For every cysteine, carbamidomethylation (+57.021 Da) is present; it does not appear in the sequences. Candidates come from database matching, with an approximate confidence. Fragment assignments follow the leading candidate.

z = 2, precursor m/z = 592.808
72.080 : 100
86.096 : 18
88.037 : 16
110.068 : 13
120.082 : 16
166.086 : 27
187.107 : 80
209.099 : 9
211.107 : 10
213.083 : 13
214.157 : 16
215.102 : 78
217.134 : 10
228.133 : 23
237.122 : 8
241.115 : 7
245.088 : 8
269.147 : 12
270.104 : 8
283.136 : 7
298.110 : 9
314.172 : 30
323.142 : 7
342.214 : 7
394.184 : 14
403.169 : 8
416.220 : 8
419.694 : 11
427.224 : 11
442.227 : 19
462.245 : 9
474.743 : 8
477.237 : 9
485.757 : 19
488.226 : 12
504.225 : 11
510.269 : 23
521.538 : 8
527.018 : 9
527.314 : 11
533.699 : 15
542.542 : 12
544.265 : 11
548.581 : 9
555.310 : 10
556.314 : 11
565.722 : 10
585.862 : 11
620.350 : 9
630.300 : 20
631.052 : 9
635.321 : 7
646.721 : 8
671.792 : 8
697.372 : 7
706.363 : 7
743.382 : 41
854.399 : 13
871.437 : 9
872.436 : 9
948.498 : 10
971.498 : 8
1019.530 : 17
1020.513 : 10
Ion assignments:
| m/z | ion |
|---|---|
| 72.080 | immonium V |
| 86.096 | immonium L/I |
| 120.082 | immonium F |
| 166.086 | y1 |
| 187.107 | a2 |
| 215.102 | b2 |
| 228.133 | internal-VQ |
| 237.122 | y2 |
| 314.172 | b3 |
| 394.184 | internal-AAHN |
| 442.227 | b4 |
| 474.743 | b9(2+) |
| 477.237 | y9-NH3(2+) |
| 485.757 | y9(2+) |
| 488.226 | y4 |
| 510.269 | b10(2+) |
| 527.314 | a5 |
| 555.310 | b5 |
| 630.300 | y6 |
| 743.382 | y7 |
| 854.399 | y8-NH3 |
| 871.437 | y8 |
| 872.436 | y8 iso1 |
| 948.498 | b9 |
| 1019.530 | b10 |
Peptide matches:
1. DVVQLAAHNAF 0.99
Modifications: none | Molecular formula: C53H81N15O16 | Matched intensity: 62% | Backbone bonds with an ion: 7 of 10 | Source protein: Adhesin (znuA, I3R775) | Position in protein: 224-234 | Organism: Haloferax mediterranei | Neutral mass: 1183.601 Da | Order not shown by the fragments: D1-V2, H8-N9

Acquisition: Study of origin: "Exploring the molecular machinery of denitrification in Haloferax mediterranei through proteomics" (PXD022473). This one is from Haloferax mediterranei ATCC 33500. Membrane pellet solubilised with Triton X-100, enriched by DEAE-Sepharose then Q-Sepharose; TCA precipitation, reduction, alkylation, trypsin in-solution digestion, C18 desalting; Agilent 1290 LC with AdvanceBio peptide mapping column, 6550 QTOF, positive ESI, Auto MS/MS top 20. The digestion used trypsin. Ions fragmented via CID.